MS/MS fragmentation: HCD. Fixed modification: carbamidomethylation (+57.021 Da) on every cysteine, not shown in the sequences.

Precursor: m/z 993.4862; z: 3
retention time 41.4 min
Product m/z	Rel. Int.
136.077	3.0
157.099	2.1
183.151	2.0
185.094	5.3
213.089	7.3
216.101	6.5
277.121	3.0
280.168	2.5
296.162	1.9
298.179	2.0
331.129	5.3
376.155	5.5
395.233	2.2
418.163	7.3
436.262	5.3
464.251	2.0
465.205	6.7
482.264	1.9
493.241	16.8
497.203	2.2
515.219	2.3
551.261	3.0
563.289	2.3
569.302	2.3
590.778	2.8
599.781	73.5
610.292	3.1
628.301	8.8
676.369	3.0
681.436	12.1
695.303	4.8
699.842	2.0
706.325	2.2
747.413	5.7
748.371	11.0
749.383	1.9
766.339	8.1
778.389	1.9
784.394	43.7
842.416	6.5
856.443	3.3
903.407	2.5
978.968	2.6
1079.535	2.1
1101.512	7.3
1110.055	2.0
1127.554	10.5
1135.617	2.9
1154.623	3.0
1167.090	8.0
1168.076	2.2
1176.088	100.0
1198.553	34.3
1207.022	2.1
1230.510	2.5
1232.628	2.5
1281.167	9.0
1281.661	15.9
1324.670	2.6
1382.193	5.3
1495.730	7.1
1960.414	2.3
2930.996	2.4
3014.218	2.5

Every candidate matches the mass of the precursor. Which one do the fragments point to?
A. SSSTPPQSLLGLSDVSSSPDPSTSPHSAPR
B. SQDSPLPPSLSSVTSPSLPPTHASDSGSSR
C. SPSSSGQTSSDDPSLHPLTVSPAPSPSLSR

Answer: B

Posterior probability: 99%
Ion assignments: 493.241: y5 | 695.303: y7 +SD | 766.339: y8 +A | 903.407: y9 +H | 1101.512: y11 +PT | 551.261: y11++ | 1198.553: y12 +P | 599.781: y12++ | 699.842: y14++ +SL | 1495.730: y15 +P | 748.371: y15++ | 842.416: y17++ +TS | 978.968: y20++ +SSV | 1127.554: y23++ +PSL | 1176.088: y24++ +P | 1232.628: y25++ +L | 1281.167: y26++ +P | 1324.670: y27++ +S | 1382.193: y28++ +D | 216.101: b2 +SQ | 331.129: b3 +D | 418.163: b4 +S | 515.219: b5 +P | 628.301: b6 +L | 590.778: y12-H2O++ | 1167.090: y24-H2O++ | 497.203: b5-H2O | 610.292: b6-H2O | 157.099: internal SP-CO | 185.094: internal SP | 280.168: internal SPL-H2O | 296.162: internal PPT | 298.179: internal SPL | 395.233: internal SPLP | 482.264: internal PPSLS | 569.302: internal PPSLSS | 1281.661: y26++ isotope